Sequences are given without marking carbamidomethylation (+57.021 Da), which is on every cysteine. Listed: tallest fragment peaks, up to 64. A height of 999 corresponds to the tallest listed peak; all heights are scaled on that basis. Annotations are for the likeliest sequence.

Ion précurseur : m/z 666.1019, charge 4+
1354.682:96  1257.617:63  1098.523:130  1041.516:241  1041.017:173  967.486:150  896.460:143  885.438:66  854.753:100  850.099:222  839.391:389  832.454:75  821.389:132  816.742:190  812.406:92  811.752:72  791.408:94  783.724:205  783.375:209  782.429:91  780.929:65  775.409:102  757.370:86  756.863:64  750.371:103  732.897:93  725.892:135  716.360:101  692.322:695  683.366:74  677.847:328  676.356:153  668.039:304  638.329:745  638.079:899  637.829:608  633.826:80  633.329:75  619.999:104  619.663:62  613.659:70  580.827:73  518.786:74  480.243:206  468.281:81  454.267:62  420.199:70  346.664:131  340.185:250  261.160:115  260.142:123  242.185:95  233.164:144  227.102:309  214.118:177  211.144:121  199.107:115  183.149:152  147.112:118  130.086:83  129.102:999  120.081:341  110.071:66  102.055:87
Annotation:
| m/z | ion |
|---|---|
| 102.055 | immonium E |
| 120.081 | immonium F |
| 129.102 | y1-H2O |
| 130.086 | y1-NH3 |
| 147.112 | y1 |
| 183.149 | a2 |
| 211.144 | b2 |
| 340.185 | b3 |
| 346.664 | y6^2 |
| 420.199 | y7^2 |
| 468.281 | int PELK |
| 480.243 | y4 |
| 637.829 | y22^4 |
| 638.079 | y22^4 13C |
| 638.329 | y22^4 13C2 |
| 683.366 | b12^2 |
| 692.322 | y6 |
| 732.897 | b13^2 |
| 756.863 | y13^2 |
| 757.370 | y13^2 13C |
| 782.429 | b14^2 |
| 821.389 | y14^2 |
| 839.391 | y7 |
| 850.099 | y22^3 |
| 885.438 | y15^2 |
| 967.486 | y8 |
| 1041.017 | y18^2 |
| 1041.516 | y18^2 13C |
| 1098.523 | y9 |
Candidate peptides:
1. LPELKPVDKESEVVMKFPDGFEK: very strong, 99%
Mods: none
Elemental formula: C122H193N27O37S
Organism: Homo sapiens

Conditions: This sample is of Homo sapiens origin. Proteins were subjected to digestion with trypsin. How were the ions fragmented? By HCD.